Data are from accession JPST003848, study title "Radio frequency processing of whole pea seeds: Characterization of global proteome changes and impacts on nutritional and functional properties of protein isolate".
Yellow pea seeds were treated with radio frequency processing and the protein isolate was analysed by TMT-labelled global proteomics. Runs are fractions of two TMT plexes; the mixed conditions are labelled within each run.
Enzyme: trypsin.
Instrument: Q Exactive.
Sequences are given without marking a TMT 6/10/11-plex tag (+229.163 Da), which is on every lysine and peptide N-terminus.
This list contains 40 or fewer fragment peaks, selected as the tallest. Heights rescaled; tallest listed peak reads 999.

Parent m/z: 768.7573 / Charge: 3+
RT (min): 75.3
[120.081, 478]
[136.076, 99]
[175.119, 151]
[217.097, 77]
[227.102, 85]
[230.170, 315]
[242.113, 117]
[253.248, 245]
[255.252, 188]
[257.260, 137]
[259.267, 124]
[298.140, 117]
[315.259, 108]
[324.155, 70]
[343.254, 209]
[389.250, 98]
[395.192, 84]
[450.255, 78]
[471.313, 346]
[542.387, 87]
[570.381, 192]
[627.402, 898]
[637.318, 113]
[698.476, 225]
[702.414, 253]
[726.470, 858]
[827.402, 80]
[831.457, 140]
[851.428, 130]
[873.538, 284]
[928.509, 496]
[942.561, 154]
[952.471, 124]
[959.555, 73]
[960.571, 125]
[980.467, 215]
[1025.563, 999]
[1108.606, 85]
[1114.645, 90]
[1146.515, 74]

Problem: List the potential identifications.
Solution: IQVGVFSATM[Oxidation]PPEALEITR
Estimated confidence: firm

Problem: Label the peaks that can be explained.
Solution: 175.119 (y1), 389.250 (y3), 702.414 (y6), 831.457 (y7), 928.509 (y8), 1025.563 (y9), 343.254 (b1), 471.313 (b2), 570.381 (b3), 627.402 (b4), 726.470 (b5), 873.538 (b6), 960.571 (b7), 1108.606 (y10-CH4SO), 942.561 (b7-H2O), 1114.645 (b9-H2O), 315.259 (a1), 542.387 (a3), 698.476 (a5), 227.102 (internal-PE), 298.140 (internal-PEA), 324.155 (internal-PPE), 395.192 (internal-PPEA), 637.318 (internal-PPEALE), 120.081 (F immonium), 230.170 (cleaved tag)

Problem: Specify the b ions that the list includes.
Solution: b1, b2, b3, b4, b5, b6 and b7.

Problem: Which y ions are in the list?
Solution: y1, y3, y6, y7, y8 and y9.

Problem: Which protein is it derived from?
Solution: RNA helicase (KIW84_013648, Q8H1A5, Pisum sativum), residues 214 to 232; number of other genes with the same peptide: 2.